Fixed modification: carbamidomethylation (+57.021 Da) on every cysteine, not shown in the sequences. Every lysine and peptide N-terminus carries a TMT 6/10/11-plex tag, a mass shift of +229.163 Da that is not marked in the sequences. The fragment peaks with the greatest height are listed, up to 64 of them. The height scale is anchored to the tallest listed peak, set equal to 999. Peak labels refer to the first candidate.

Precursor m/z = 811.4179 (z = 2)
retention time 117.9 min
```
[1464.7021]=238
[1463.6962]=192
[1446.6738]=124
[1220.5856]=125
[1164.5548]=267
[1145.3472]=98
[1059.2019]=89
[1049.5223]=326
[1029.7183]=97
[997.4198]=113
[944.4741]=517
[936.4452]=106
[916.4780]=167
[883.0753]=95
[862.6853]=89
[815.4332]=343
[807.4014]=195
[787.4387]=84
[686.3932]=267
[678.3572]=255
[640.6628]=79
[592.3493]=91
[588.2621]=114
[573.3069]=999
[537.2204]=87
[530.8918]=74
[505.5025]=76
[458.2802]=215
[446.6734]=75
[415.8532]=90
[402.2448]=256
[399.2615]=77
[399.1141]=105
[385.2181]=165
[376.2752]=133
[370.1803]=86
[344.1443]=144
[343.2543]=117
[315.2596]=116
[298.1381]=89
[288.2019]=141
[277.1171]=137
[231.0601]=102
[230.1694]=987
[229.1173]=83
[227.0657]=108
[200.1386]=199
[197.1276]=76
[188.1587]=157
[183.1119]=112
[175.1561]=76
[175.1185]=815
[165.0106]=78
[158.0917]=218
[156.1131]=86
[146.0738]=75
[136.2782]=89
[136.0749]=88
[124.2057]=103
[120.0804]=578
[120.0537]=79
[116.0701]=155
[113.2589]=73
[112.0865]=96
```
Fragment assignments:
175.12 y(1) +R
288.20 y(2) +I
402.24 y(3) +N
678.36 y(5) +FE
807.40 y(6) +E
936.45 y(7) +E
1049.52 y(8) +I
1164.55 y(9) +D
343.25 b(1) +L
458.28 b(2) +D
573.31 b(3) +D
686.39 b(4) +I
815.43 b(5) +E
944.47 b(6) +E
1220.59 b(8) +FE
158.09 y(1)-NH3
385.22 y(3)-NH3
315.26 a(1)
787.44 a(5)
916.48 a(6)
229.12 internal-DI
231.06 internal-DD
277.12 internal-EF
344.14 internal-DDI
112.09 imm. R-NH3
120.08 imm. F
230.17 tag ion
Proposed peptides: {"LDDIEEFENIR": "very high"}
Modifications: only the fixed ones
Backbone bonds with an ion: 9 of 10
From protein: Anaphase-promoting complex subunit CDC26 (CDC26, Q8NHZ8)
Protein positions: 13-23
Species: Homo sapiens
Order not shown by the fragments: F7-E8

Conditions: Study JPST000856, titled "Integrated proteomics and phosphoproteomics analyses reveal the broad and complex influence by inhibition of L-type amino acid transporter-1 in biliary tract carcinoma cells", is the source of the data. The sample material stems from Homo sapiens. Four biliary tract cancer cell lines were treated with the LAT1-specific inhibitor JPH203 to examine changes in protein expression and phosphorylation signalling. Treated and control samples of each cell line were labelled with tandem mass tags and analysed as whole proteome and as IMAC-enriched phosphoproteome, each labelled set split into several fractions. Recorded for this sample: strain: KKU-213; material: biliary tract cancer cells; extract: whole proteome. The proteins had been digested by trypsin. The spectra were recorded on Q Exactive.